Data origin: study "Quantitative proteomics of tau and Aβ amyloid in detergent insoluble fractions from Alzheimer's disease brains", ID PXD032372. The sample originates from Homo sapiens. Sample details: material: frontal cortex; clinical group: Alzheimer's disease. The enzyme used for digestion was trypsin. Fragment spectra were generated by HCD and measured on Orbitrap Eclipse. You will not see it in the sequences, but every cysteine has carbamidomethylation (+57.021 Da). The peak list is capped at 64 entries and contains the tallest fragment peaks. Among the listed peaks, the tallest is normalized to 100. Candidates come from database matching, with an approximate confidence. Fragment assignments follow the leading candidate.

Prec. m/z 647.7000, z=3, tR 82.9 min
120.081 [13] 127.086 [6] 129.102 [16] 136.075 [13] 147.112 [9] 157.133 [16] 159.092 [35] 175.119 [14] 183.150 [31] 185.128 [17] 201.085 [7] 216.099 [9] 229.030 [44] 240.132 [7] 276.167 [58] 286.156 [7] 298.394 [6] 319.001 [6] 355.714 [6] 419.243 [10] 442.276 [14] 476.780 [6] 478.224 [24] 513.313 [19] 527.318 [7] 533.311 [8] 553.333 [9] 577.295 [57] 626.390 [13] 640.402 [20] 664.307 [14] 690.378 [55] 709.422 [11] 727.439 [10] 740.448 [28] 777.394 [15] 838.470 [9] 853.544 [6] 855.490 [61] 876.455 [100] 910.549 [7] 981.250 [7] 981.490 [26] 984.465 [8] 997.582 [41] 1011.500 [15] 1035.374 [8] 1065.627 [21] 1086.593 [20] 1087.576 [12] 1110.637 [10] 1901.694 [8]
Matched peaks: 175.119 -> y1 +R | 276.167 -> y2 +T | 478.224 -> y4 +SD | 577.295 -> y5 +V | 690.378 -> y6 +L | 876.455 -> y7 +W | 1086.593 -> y9 +PI | 527.318 -> b5 | 640.402 -> b6 +I | 727.439 -> b7 +S | 855.490 -> b8 +Q | 476.780 -> b9 2+ +P | 1065.627 -> b10 +I | 533.311 -> b10 2+ | 709.422 -> b7-H2O | 838.470 -> b8-NH3 | 419.243 -> b8-H2O 2+ | 216.099 -> int. SQ | 159.092 -> imm W
Peptide matches:
1) KIVEGISQPIWLVSDTR [high, 99%]
Molecular formula: C88H145N23O26
Calculated mass: 1940.0731 Da
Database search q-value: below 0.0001
Source protein: Phosphomevalonate kinase (PMVK, Q15126)
Position in protein: 94-110
Observed mass: 1940.078 Da